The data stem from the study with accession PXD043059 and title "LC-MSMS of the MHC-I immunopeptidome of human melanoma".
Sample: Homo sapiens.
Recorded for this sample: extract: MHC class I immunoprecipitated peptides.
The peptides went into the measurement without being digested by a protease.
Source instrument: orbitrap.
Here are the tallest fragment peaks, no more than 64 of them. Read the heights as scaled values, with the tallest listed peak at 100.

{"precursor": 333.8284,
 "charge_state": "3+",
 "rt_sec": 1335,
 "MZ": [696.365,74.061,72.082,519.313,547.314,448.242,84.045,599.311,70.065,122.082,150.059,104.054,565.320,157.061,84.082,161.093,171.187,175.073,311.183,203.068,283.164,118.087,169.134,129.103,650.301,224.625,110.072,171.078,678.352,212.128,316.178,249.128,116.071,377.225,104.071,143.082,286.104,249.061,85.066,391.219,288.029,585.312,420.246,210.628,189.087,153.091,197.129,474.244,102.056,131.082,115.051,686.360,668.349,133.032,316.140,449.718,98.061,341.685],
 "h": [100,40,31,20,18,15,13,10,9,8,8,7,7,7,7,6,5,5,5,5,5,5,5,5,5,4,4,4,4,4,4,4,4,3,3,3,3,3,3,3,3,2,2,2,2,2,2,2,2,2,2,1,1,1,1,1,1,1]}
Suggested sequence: TSDPGRHVM
Estimated probability: 99%
Modifications: none | Calculated monoisotopic mass: 998.4604 Da | Share of listed intensity explained: 64% | Backbone bonds with an ion: 6 of 8 | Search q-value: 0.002 | Organism: Homo sapiens
Ions assigned: P immonium (70.065); V immonium (72.082); a1 (74.061); M immonium (104.054); H immonium (110.072); y1 (150.059); a2 (161.093); b2-H2O (171.078); internal-SD-CO (175.073); b2 (189.087); internal-SD (203.068); y2 (249.128); b3-H2O (286.104); internal-PGR (311.183); internal-PGRH (448.242); y8²⁺ (449.718); internal-PGRHV (547.314); y5 (599.311); y6 (696.365)